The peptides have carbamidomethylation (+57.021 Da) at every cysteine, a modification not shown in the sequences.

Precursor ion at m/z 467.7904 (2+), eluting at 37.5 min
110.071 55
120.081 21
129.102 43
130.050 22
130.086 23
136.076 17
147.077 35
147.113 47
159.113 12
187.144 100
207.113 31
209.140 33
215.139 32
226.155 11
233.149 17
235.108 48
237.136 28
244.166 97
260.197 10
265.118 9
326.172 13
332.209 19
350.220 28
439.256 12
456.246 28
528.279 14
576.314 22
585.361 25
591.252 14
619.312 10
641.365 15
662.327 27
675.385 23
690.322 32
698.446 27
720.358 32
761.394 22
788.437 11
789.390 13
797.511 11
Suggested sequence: HVIPEVIK (0.99)
Modifications: none
Chemical formula: C44H75N11O11
Theoretical neutral mass: 933.5648 Da
Precursor mass error: +1.6 ppm
Protein match: Eukaryotic translation initiation factor 3 subunit L (eif3l, Q7T2A5)
Protein's organism: Danio rerio
Measured neutral mass: 933.566 Da
Termini: one end was not made by the enzyme
Residues the ladder does not order: P4-E5
Peaks accounted for:
147.11 y1
260.20 y2
585.36 y5
698.45 y6
797.51 y7
237.14 b2
350.22 b3
576.31 b5
675.39 b6
129.10 y1-H2O
130.09 y1-NH3
332.21 b3-H2O
209.14 a2
326.17 PEV internal
439.26 VIPE internal
110.07 Imm-H

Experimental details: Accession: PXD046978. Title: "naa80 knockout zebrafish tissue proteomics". The sample was obtained from Danio rerio. Zebrafish carrying CRISPR knockout alleles of naa80, the actin N-terminal acetyltransferase, were used to test whether Naa80 acetylates actins in vivo. Skeletal muscle, heart and gut from wild-type, heterozygous and homozygous (two allele) adult fish were analysed by shotgun proteomics to read actin N-terminal acetylation status. Protease used: trypsin. Note that the data were acquired on Orbitrap Exploris 480 with HCD fragmentation.